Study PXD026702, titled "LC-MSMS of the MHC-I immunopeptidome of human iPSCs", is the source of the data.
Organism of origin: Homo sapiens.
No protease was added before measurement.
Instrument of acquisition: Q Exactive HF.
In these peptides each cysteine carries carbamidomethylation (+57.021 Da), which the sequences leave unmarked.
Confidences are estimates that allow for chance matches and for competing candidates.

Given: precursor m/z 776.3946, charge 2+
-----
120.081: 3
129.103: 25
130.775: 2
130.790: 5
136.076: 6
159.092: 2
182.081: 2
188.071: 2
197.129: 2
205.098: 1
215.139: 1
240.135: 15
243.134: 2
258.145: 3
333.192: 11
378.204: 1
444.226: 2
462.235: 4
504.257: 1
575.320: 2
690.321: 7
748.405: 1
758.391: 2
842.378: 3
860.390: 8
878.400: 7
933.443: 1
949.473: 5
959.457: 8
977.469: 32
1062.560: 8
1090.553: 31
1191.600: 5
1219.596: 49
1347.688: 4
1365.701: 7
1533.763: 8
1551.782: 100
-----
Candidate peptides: {"RAFEADSTVIEKW": "secure"}
Chemical formula: C70H106N18O22
Error: +1.1 ppm
Backbone bonds with an ion: 7 of 12
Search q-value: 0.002
Organism: Homo sapiens
Neutral mass: 1550.775 Da
Identified fragments: 120.08 is imm. F, 159.09 is imm. W, 205.10 is y1, 215.14 is internal-IE-CO, 240.14 is internal-EK-H2O, 243.13 is internal-IE, 258.15 is internal-EK, 333.19 is y2, 444.23 is y3-H2O, 462.24 is y3, 504.26 is b4, 575.32 is y4, 690.32 is b6, 860.39 is b8-H2O, 878.40 is b8, 949.47 is a9, 959.46 is b9-H2O, 977.47 is b9, 1062.56 is a10, 1090.55 is b10, 1191.60 is a11, 1219.60 is b11, 1347.69 is b12, 1551.78 is precursor